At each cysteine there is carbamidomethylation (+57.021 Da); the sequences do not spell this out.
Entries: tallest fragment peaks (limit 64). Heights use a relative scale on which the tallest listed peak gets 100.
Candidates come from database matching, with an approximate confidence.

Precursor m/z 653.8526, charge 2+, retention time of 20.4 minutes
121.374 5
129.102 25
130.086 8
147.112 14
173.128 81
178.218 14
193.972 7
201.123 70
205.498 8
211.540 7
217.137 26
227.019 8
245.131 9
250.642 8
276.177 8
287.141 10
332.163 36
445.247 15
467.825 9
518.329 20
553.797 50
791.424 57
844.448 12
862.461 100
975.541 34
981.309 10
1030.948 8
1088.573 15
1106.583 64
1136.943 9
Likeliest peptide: TVMIAGTDKKDK, high
Modified residues: none; Chemical formula: C55H99N15O19S; Backbone bonds with an ion: 6 of 11; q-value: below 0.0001; Source protein: Metallophosphoesterase (Fjoh_4929, A5FA43)
Fragment annotation:
147.112: y1
518.329: y4
791.424: y7
862.461: y8
975.541: y9
1106.583: y10
553.797: y10^2+
201.123: b2
332.163: b3
445.247: b4
129.102: y1-18
130.086: y1-17
844.448: y8-18
1088.573: y10-18
173.128: a2
217.137: MI-28 internal
245.131: MI internal

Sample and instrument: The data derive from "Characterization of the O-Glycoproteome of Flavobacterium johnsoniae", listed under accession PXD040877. This sample is of Flavobacterium johnsoniae UW101 origin. Conditions of this sample: strain: UW101; extract: SDS-PAGE gel bands, trypsin digest. Protein digestion was performed with trypsin. For these measurements the instrument was Orbitrap Fusion Lumos.